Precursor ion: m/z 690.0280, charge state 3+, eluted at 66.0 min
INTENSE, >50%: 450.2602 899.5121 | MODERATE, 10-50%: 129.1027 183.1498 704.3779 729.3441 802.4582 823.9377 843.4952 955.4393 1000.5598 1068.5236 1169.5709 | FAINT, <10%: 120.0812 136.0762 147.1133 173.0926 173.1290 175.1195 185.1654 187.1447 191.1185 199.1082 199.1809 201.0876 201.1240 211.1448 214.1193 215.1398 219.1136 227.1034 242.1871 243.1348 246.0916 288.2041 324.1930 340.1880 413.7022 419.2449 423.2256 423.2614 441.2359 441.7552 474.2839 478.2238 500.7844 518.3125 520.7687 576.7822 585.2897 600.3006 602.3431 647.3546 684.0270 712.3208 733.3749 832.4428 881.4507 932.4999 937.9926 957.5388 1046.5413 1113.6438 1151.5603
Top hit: LKDNEEPELTPLSQWIR
Match confidence: 99%
Mods: none; Molecular formula: C92H146N24O30; Calculated mass: 2067.0637 Da; Precursor mass error: -0.7 ppm; Explained intensity: 69%; Bond coverage: 12 of 16; Order not shown by the fragments: L1-K2, D3-E5, L12-S13
Assignments: 899.5121 -> y7 | 450.2602 -> y7²⁺ | 955.4393 -> b8 | 1169.5709 -> b10 | 1068.5236 -> b9 | 802.4582 -> y6 | 729.3441 -> b6 | 183.1498 -> internal PL-CO | 1000.5598 -> y8 | 227.1034 -> internal EP | 585.2897 -> b10²⁺ | 175.1195 -> y1 | 500.7844 -> y8²⁺ | 211.1448 -> internal PL | 340.1880 -> b3-NH3 | 1151.5603 -> b10-H2O | 684.0270 -> parent-H2O³⁺ | 602.3431 -> y4 | 474.2839 -> y3 | 215.1398 -> internal LT | 288.2041 -> y2 | 199.1082 -> internal TP | 187.1447 -> internal LT-CO | 242.1871 -> b2 | 243.1348 -> internal EL | 201.1240 -> internal LS | 478.2238 -> b8²⁺ | 441.2359 -> internal PELT | 576.7822 -> b10-NH3²⁺ | 600.3006 -> b5 | 173.1290 -> internal LS-CO | 413.7022 -> b7²⁺ | 712.3208 -> b6-NH3 | 1113.6438 -> y9

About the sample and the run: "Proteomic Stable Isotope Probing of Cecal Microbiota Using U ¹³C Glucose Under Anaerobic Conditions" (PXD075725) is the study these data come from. Sample conditions: organism: mouse cecal microbiota; treatment: 100% U-13C glucose labelling; medium: deoxygenated M9 medium with 0.3 g/L sodium thioglycolate; setting: anaerobic incubation. Proteins were digested with trypsin. Fragment spectra were generated by HCD and measured on Orbitrap Fusion Lumos.